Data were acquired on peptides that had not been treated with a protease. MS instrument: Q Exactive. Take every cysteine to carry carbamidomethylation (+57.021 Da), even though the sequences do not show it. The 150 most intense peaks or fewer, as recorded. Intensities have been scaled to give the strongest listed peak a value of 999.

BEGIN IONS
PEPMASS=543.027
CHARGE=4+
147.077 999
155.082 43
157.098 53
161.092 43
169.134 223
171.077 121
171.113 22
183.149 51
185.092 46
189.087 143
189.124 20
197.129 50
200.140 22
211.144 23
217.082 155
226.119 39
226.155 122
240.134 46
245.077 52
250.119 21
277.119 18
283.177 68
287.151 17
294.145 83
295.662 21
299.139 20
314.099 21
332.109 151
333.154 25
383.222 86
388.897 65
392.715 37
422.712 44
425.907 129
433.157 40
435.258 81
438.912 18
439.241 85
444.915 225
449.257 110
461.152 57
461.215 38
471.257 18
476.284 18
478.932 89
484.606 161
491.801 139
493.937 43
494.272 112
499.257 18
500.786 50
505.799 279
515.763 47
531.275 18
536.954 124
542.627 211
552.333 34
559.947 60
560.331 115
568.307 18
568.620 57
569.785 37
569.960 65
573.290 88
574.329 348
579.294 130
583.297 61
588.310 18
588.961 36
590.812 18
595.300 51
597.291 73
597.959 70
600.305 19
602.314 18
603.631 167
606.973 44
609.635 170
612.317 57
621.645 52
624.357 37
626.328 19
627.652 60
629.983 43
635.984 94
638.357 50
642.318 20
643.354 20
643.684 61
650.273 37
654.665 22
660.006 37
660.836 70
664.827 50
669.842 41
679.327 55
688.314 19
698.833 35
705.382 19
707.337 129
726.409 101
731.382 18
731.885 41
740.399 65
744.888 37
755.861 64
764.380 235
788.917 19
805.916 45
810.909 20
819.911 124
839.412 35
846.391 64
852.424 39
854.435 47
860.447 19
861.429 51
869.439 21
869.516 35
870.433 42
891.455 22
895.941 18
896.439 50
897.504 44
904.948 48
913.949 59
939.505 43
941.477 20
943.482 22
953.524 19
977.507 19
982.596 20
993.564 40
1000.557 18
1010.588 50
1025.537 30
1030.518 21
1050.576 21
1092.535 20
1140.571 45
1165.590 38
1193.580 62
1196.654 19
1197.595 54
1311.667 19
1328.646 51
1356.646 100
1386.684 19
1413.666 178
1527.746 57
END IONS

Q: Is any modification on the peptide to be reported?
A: No, nothing to report.

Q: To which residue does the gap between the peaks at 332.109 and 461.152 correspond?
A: A difference of 129.043 is observed; it matches glutamate (E), residue mass 129.043.

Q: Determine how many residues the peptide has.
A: Number of residues: 19.

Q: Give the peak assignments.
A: 147.077: y1+, 531.275: y5+, 217.082: b2+, 332.109: b3+, 461.152: b4+, 688.314: b6+, 422.712: b7++, 943.482: b8+, 1030.518: b9+, 515.763: b9++, 1193.580: b10+, 597.291: b10++, 1356.646: b11+, 1413.666: b12+, 707.337: b12++, 755.861: b13++, 819.911: b14++, 870.433: b15++, 913.949: b16++, 609.635: b16+++, 314.099: b3-H2O+, 810.909: b14-H2O++, 861.429: b15-H2O++, 904.948: b16-H2O++, 189.087: a2+, 433.157: a4+, 1165.590: a10+, 1328.646: a11+, 283.177: internal GPK

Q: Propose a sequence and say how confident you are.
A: TDDEKVRVSYYGPKTSPVQ 0.99

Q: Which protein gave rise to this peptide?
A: Protein-arginine deiminase type-4 (Padi4, Q9Z183, Mus musculus), residues 87 to 105.